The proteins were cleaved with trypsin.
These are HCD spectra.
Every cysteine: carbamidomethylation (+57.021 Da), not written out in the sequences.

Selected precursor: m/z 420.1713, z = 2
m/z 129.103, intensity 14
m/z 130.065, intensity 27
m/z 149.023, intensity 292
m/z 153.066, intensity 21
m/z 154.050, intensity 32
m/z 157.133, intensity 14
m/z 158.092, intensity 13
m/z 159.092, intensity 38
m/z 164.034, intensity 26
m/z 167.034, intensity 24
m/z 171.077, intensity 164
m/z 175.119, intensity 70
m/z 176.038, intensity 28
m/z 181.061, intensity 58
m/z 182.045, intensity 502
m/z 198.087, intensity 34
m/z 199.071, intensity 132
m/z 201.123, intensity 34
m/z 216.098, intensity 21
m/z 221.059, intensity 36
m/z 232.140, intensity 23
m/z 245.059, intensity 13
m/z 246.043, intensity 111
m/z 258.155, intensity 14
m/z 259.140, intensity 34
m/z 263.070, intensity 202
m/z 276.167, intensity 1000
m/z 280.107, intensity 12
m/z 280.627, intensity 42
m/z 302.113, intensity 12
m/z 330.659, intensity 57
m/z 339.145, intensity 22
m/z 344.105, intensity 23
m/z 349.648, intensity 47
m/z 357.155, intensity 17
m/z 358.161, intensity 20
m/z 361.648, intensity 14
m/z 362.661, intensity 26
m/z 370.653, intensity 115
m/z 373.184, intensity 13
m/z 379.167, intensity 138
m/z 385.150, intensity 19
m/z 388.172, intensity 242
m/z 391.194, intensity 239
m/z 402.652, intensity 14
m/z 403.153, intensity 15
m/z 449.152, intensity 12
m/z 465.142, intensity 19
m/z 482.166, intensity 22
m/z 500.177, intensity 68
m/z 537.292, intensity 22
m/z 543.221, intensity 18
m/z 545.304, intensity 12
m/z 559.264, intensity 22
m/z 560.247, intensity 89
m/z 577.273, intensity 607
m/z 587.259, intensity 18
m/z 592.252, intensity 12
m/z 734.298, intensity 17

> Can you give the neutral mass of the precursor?
(m/z − 1.00728) × 2 = 838.328 Da.

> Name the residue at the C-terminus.
Arginine (R)

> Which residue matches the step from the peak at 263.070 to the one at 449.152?
The gap equals 186.082 and corresponds to tryptophan (W), which has a residue mass of 186.079.

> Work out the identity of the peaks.
y1 +R (175.119), y2 +T (276.167), y3 +D (391.194), y4 +W (577.273), y5++ +M(+15.99) (362.661), b2 +DM(+15.99) (263.070), b3 +W (449.152), y1-NH3 (158.092), y2-H2O (258.155), y2-NH3 (259.140), y3-H2O (373.184), y4-H2O (559.264), y4-NH3 (560.247), y4-NH3++ (280.627), y5-CH4SO++ (330.659), b2-CH4SO (199.071), b2-H2O (245.059), b3-CH4SO (385.150), b4-CH4SO (500.177), parent-CH4SO++ (388.172), int WD (302.113), imm W (159.092)

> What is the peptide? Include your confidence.
DM(+15.99)WDTR
Probability correct: 99%
Other contenders: none

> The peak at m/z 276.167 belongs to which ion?
Identity of m/z 276.167: y2 - the last 2 residues (TR), charge 1+.

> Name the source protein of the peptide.
DNA replication complex GINS protein PSF2 (GINS2, Q9Y248), residues 119 to 124.